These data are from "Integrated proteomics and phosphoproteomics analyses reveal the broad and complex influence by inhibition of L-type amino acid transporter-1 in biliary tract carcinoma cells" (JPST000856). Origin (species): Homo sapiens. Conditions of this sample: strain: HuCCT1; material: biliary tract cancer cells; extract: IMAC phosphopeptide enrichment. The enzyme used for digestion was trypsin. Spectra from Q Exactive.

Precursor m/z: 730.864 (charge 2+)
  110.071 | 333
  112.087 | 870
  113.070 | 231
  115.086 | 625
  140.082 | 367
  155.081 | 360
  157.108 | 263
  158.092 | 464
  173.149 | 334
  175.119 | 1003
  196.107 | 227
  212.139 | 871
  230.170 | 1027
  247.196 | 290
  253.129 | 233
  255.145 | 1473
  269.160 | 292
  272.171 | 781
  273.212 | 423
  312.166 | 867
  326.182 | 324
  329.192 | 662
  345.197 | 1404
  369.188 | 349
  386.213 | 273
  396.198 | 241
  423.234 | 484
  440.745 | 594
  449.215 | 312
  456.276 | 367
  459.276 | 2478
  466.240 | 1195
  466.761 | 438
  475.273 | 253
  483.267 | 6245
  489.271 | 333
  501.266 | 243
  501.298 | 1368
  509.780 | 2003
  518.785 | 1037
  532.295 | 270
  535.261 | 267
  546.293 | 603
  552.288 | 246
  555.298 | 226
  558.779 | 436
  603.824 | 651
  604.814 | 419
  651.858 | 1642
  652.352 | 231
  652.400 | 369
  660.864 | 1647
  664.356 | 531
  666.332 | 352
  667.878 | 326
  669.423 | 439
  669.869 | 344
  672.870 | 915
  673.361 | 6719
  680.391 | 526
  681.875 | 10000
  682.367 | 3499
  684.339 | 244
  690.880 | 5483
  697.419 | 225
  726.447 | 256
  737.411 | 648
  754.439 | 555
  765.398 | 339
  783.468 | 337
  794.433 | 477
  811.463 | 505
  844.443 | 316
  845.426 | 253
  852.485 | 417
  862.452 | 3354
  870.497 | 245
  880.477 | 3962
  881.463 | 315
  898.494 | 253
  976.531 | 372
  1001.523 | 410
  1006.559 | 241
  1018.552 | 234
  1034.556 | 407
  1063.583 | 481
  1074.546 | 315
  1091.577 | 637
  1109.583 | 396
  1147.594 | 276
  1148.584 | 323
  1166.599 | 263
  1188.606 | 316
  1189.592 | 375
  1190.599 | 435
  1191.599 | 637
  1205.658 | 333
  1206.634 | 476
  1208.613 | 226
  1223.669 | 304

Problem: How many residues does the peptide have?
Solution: 12 residues.

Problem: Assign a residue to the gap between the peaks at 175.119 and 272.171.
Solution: They sit 97.052 apart, and that matches proline (P) (residue mass 97.053).

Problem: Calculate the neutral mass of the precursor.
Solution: 1459.713 Da, calculated as (m/z − 1.00728) × 2.

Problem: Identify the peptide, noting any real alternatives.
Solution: (+229.16)-DRPVGGS(+79.97)PGGPR
Probability: 99%

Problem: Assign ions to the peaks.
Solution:
175.119,y1 +R
272.171,y2 +P
329.192,y3 +G
386.213,y4 +G
483.267,y5 +P
345.197,b1 +(+229.16)-D
501.298,b2 +R
697.419,b4 +PV
754.439,b5 +G
811.463,b6 +G
157.108,y1-H2O
158.092,y1-NH3
255.145,y2-NH3
312.166,y3-NH3
369.188,y4-NH3
466.240,y5-NH3
552.288,y6-H3PO4
666.332,y8-H3PO4
765.398,y9-H3PO4
862.452,y10-H3PO4
1018.552,y11-H3PO4
509.780,y11-H3PO4^2
680.391,b4-NH3
737.411,b5-NH3
794.433,b6-NH3
880.477,b7-H3PO4
440.745,b7-H3PO4^2
489.271,b8-H3PO4^2
1034.556,b9-H3PO4
1091.577,b10-H3PO4
546.293,b10-H3PO4^2
669.423,a4
726.447,a5
783.468,a6
681.875,precursor-H3PO4^2
155.081,internal PG
112.087,imm(R-NH3)
230.170,whole tag

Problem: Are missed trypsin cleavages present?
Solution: Count: 0.

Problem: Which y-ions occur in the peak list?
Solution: y1, y2, y3, y4 and y5.